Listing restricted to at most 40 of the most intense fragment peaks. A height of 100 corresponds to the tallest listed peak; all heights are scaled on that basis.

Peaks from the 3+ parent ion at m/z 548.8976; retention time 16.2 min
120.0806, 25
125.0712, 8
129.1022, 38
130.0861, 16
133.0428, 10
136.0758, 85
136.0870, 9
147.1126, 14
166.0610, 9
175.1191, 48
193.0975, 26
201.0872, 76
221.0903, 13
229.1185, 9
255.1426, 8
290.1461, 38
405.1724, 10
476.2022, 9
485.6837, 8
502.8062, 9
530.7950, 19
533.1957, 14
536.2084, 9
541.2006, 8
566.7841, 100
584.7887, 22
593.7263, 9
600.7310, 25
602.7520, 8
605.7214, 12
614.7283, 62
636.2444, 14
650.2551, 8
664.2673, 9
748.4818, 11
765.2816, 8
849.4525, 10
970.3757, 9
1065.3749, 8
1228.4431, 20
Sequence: YGSGSHDHEEEVVEA, probability 90%
Mods: none | Monoisotopic mass: 1643.6700 Da | Share of listed intensity explained: 38% | Backbone bonds with an ion: 4 of 14 | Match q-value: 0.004 | Precursor neutral mass: 1643.671 Da
Annotation: 221.0903 is b2, 970.3757 is b9, 485.6837 is b9++, 1228.4431 is b11, 614.7283 is b11++, 664.2673 is b12++, 201.0872 is y2-H2O, 541.2006 is b10-H2O++, 605.7214 is b11-H2O++, 193.0975 is a2, 136.0758 is imm. Y

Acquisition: Source organism: Plasmodium falciparum 3D7. Sample conditions: material: asexual blood-stage parasites (saponin-isolated); genotype: PfCullin-2-cDDHA knock-in (HA-tagged); treatment: bait PfCullin-2-HA; extract: anti-HA immunoprecipitate. Digestion: trypsin. These are HCD spectra acquired on Q Exactive HF.